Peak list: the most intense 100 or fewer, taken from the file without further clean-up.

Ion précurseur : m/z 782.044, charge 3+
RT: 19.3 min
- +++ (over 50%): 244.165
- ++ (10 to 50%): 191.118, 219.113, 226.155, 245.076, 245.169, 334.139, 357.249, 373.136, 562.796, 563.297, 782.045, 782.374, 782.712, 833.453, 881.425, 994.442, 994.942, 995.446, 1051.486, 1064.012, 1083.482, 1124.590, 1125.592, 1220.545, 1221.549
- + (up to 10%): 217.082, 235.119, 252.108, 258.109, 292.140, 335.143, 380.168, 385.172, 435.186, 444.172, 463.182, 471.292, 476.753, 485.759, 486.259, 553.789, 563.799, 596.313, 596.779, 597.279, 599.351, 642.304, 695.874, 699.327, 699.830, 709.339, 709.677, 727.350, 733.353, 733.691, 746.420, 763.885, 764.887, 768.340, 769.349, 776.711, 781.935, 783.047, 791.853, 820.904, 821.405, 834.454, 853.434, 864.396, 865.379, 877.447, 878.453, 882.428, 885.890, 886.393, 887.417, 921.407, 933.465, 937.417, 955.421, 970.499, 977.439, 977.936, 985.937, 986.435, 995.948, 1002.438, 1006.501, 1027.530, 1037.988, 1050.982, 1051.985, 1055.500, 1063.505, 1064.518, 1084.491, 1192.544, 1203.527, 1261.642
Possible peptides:
1. FADEQLNHQHPGHSFGANLPK (99%)
Mods: none; Formula: C104H150N32O31; Monoisotopic mass: 2343.1145 Da; Intensity explained: 80%; Protein match: Phosphomethylpyrimidine synthase (thiC, B6EGV1); Residues: 173-193; Precursor neutral mass: 2343.110 Da; Order not fixed by the main ion series: F1-A2, G16-A17, P20-K21
Fragment ions: 191.118 = a(2); 217.082 = internal DE-CO; 219.113 = b(2); 226.155 = y(2)-H2O; 235.119 = internal HP; 244.165 = y(2); 245.076 = internal DE; 245.169 = y(2) isotope; 252.108 = internal NH; 258.109 = internal EQ; 292.140 = internal HPG; 334.139 = b(3); 335.143 = b(3) isotope; 357.249 = y(3); 373.136 = internal DEQ; 380.168 = internal NHQ; 435.186 = a(4); 444.172 = internal ADEQ; 463.182 = b(4); 471.292 = y(4); 476.753 = y(9)-H2O²⁺; 485.759 = y(9)²⁺; 553.789 = y(11)-H2O²⁺; 562.796 = y(11)²⁺; 563.297 = y(11)²⁺ isotope; 563.799 = y(11)²⁺ 2nd isotope; 599.351 = y(6); 709.339 = y(19)³⁺; 709.677 = y(19)³⁺ isotope; 746.420 = y(7); 763.885 = y(14)²⁺; 782.045 = prec³⁺; 782.374 = prec³⁺ isotope; 782.712 = prec³⁺ 2nd isotope; 783.047 = prec³⁺ 3rd isotope; 820.904 = y(15)²⁺; 821.405 = y(15)²⁺ isotope; 833.453 = y(8); 834.454 = y(8) isotope; 864.396 = b(15)-H2O²⁺; 877.447 = y(16)²⁺; 937.417 = b(17)²⁺; 955.421 = b(8); 970.499 = y(9); 985.937 = b(18)-NH3²⁺; 986.435 = b(18)-NH3²⁺ isotope; 994.442 = b(18)²⁺; 994.942 = b(18)²⁺ isotope; 995.446 = b(18)²⁺ 2nd isotope; 995.948 = b(18)²⁺ 3rd isotope; 1027.530 = y(10); 1050.982 = b(19)²⁺; 1051.486 = b(19)²⁺ isotope; 1051.985 = b(19)²⁺ 2nd isotope; 1063.505 = y(19)²⁺; 1064.012 = y(19)²⁺ isotope; 1064.518 = y(19)²⁺ 2nd isotope; 1083.482 = b(9); 1084.491 = b(9) isotope; 1124.590 = y(11); 1125.592 = y(11) isotope; 1192.544 = a(10); 1203.527 = b(10)-NH3; 1220.545 = b(10); 1221.549 = b(10) isotope; 1261.642 = y(12)

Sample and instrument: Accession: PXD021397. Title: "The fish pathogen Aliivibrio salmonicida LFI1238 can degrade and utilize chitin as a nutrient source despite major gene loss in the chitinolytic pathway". The specimen is from Aliivibrio salmonicida LFI1238. Sample conditions: strain: LFI1238; medium: minimal medium with 1% beta-chitin as sole carbon source; time: mid-exponential phase. The protease here was trypsin. Recorded with HCD fragmentation (instrument: Q Exactive).